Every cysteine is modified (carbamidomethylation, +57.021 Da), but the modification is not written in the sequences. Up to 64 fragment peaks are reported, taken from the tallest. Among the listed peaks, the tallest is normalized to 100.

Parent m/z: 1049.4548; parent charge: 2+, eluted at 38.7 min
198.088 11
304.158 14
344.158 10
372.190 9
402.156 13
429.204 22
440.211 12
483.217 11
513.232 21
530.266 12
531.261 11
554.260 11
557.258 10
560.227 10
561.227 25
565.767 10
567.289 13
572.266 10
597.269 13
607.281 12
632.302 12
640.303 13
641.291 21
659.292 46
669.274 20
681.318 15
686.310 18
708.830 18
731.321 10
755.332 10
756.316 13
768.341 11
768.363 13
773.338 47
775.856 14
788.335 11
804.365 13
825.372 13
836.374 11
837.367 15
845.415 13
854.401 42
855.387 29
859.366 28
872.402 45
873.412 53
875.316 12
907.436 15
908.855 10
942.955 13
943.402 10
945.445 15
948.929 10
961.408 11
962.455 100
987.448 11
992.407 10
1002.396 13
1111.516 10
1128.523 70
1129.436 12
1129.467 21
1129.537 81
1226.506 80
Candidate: NVSAGTQDVPS[Phospho]PPSDYVER (confidence 99%)
Chemical formula: C85H133N24O36P; Precursor error: -4.8 ppm; Matched intensity: 47%; Cleavages seen: 10 of 18; Taxon: Homo sapiens; Precursor neutral mass: 2096.895 Da; Residues the ladder does not order: N1-A4, Q7-D8, D15-V17, E18-R19
Peaks accounted for:
304.158,y2
372.190,b4
429.204,b5
440.211,internal QDVP
513.232,b6-NH3
530.266,b6
640.303,b7-H2O
641.291,b7-NH3
681.318,y5
755.332,b8-H2O
756.316,b8-NH3
768.363,y6
773.338,b8
854.401,b9-H2O
855.387,b9-NH3
872.402,b9
945.445,y8-NH3
962.455,y8
1128.523,y10-H3PO4
1129.467,y9
1226.506,y10

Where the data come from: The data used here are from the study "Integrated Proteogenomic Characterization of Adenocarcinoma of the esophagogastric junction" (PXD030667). Sample: Homo sapiens. The digesting enzyme was trypsin. Instrument for these spectra: autoflex.